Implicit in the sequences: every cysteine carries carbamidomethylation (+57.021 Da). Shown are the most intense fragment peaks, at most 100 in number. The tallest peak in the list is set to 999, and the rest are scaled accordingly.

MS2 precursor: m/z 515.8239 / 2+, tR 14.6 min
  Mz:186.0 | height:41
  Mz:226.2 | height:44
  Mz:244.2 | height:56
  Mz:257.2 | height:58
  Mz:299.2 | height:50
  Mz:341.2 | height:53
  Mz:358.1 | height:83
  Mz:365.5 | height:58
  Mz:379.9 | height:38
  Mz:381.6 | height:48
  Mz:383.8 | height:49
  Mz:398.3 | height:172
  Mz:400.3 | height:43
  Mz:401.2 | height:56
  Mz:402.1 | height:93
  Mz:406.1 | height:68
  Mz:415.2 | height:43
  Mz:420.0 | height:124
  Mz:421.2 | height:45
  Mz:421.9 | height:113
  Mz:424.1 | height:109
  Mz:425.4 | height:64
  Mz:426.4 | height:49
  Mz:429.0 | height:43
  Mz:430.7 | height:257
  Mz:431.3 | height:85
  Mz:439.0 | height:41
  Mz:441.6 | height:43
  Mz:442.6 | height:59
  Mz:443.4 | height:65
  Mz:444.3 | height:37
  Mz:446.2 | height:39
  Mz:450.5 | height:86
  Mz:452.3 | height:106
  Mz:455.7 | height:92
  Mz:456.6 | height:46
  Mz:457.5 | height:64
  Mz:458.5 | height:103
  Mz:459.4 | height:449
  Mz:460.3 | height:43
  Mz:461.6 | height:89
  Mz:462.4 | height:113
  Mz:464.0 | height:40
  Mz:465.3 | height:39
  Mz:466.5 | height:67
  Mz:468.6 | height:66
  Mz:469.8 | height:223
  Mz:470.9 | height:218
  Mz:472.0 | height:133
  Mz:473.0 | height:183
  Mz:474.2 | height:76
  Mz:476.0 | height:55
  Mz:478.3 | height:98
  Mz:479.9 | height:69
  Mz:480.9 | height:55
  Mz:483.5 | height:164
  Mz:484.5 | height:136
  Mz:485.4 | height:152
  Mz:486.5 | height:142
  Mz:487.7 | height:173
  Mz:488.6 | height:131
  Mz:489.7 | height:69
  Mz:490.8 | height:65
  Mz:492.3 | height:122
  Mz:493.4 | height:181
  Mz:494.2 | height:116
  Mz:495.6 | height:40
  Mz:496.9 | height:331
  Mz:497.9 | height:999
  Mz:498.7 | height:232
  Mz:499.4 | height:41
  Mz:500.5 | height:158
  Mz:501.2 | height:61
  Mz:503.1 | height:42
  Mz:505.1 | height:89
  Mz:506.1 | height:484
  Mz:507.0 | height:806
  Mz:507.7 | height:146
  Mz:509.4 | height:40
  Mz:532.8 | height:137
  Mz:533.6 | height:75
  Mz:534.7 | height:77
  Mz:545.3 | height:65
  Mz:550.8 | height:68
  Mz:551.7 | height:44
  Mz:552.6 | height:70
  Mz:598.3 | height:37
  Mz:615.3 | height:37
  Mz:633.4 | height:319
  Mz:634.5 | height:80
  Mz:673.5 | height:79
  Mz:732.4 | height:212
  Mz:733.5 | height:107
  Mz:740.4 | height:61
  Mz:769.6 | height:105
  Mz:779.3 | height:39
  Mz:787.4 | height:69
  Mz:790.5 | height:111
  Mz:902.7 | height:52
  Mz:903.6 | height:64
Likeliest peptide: IGKVFKNPK [secure]
Precursor mass error: -0.2 ppm
Matched intensity: 23%
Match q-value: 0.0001
From protein: Chymotrypsinogen B (P00767)
Location: 85-93
Residues the ladder does not order: G2-K3, P8-K9
Marked peaks:
mz,ion
244.2,y2+
299.2,b3+
341.2,y3-NH3+
358.1,y3+
398.3,b4+
459.4,y8++
507.0,precursor-H2O++
545.3,b5+
633.4,y5+
634.5,y5+ 13C
673.5,b6+
732.4,y6+
733.5,y6+ 13C
769.6,b7-H2O+
787.4,b7+

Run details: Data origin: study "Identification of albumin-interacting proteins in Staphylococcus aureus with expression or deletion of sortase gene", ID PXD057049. Sample species: Staphylococcus aureus. Sample details: genotype: wild type; treatment: albumin bait; extract: albumin pull-down. Peptides were produced with trypsin as the protease. Spectra were acquired by CID fragmentation; the instrument was LTQ Orbitrap Elite. Fragment masses are of low resolution, good to about 0.5 m/z.